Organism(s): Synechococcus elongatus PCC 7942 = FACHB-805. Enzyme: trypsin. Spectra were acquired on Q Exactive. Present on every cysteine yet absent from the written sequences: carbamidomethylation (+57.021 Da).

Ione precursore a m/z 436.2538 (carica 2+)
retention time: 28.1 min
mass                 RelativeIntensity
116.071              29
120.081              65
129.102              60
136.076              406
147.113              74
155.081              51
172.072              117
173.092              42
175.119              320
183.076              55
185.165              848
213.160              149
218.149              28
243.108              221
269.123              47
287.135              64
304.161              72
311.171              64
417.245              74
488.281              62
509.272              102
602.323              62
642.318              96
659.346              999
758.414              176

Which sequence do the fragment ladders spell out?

Precursor m/z = 436.2538, charge = 2+, neutral mass = 870.493 Da.

y series read C-terminus first; origin at water plus a proton (19.018):
y1 175.119: +156.101 = R
y2 304.161: +129.042 = E
y3 417.245: +113.084 = L/I
y4 488.281: +71.036 = A
y5 602.323: +114.042 = N
y6 659.346: +57.023 = G
y7 758.414: +99.068 = V
Spacing between the final y ion and MH+: 113.09 = L/I

matched_peptide = LVGNAIER; calculated_mass = 870.492 Da. The masses do not tell L from I, so that choice is not read from the ladders.

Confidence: 99%
Annotation: 172.072 [internal-GN], 175.119 [y1], 185.165 [a2], 213.160 [b2], 243.108 [internal-GNA], 287.135 [y2-NH3], 304.161 [y2], 417.245 [y3], 488.281 [y4], 602.323 [y5], 642.318 [y6-NH3], 659.346 [y6], 758.414 [y7]